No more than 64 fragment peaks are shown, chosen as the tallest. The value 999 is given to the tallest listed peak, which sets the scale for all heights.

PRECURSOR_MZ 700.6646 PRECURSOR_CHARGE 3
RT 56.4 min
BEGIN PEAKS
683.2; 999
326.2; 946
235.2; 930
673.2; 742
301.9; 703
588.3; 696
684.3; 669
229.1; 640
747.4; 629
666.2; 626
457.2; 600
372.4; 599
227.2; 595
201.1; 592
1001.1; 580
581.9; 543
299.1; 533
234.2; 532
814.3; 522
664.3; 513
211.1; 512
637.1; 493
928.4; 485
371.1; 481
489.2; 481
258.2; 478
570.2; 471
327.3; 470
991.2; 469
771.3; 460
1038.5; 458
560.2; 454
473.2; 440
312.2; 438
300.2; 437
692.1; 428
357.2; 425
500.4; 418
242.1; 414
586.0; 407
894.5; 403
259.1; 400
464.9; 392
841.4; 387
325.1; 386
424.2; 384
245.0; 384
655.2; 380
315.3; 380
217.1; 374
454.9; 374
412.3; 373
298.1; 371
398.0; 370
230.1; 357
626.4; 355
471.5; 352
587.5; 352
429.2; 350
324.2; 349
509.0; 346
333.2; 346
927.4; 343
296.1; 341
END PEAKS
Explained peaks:
211.1	b(2)
234.2	y(2)
298.1	a(3)
326.2	b(3)
333.2	y(3)
473.2	b(4)
560.2	b(5)
637.1	b(11)^2
814.3	y(14)^2
Proposed peptide: [Gln->pyro-Glu]-QVDFSDVYYTANHMIVSK
How sure: 98%
Lower-ranked matches: none
Theoretical neutral mass: 2098.9670 Da
Mass error: +2.4 ppm
Explained intensity: 15%
Bond coverage: 7 of 17
Source protein: Arginine-binding extracellular protein ArtP (artP, P54535)
Position in protein: 107-124
Neutral mass: 2098.972 Da
Residues whose order the peaks leave open: Q1-V2, D6-A11, N12-I15, S17-K18

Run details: The sample was obtained from Bacillus subtilis subsp. subtilis NCIB 3610 = ATCC 6051 = DSM 10. Sample details: strain: NCIB 3610; material: pellicle biofilm cells; time: 28 h. The proteins were cleaved with trypsin. The experiment used HCD for fragmentation. Fragment tolerance: 0.5 m/z.